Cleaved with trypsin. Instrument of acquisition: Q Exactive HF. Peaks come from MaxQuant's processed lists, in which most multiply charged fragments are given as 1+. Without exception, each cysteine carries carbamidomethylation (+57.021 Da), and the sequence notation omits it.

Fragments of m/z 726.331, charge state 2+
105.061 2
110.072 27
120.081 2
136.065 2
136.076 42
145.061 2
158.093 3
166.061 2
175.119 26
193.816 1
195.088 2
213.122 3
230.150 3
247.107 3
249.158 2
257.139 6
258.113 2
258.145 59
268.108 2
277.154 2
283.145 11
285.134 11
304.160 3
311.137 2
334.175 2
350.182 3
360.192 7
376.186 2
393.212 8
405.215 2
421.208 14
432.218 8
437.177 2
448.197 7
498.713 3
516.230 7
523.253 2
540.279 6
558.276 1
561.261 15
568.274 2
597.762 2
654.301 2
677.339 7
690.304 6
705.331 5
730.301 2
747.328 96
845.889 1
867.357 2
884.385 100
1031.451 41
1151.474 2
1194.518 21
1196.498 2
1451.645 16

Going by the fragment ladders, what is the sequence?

The precursor is at m/z 726.331, its charge is 2+, and its neutral mass is 1450.647 Da.

Take water plus a proton (19.018) as the start and read the y series from the C-terminus:
y1 175.119: +156.101 = R
y2 304.160: +129.041 = E
y3 432.218: +128.058 = Q
y4 561.261: +129.043 = E
y5 690.304: +129.043 = E
y6 747.328: +57.024 = G
y7 884.385: +137.057 = H
y8 1031.451: +147.066 = F
y9 1194.518: +163.067 = Y
Gap between the last y ion and the whole peptide (MH+): 257.14 = tentatively E + K, or R + T, order unknown

Stepping through the b ions from the N-terminus, beginning from a proton (1.007):
b2 145.061: +144.054 = tentatively G + S, order unknown
b3 258.145: +113.084 = L/I
b4 421.208: +163.063 = Y
b5 568.274: +147.066 = F
b6 705.331: +137.057 = H

So far the sequence reads <144.054>LYFHGEEQER, with masses in place of the unread parts. L = Leu or Ile.

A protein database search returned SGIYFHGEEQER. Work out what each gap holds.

- SG: calculated 144.053, observed 144.054
Peptide mass: 1450.648 Da (calculated).

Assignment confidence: 0.99
Fragment matches:
175.12,y(1)
304.16,y(2)
432.22,y(3)
561.26,y(4)
690.30,y(5)
747.33,y(6)
884.39,y(7)
1031.45,y(8)
516.23,y(8)++
1194.52,y(9)
597.76,y(9)++
654.30,y(10)++
145.06,b(2)
258.15,b(3)
421.21,b(4)
568.27,b(5)
705.33,b(6)
158.09,y(1)-NH3
730.30,y(6)-NH3
867.36,y(7)-NH3
230.15,a(3)
393.21,a(4)
540.28,a(5)
677.34,a(6)
1451.65,precursor
195.09,internal HG
249.16,internal IY-CO
257.14,internal FH-CO
277.15,internal IY
283.15,internal YF-CO
285.13,internal FH
311.14,internal YF
334.18,internal GIY
448.20,internal YFH
110.07,Imm-H
120.08,Imm-F
136.08,Imm-Y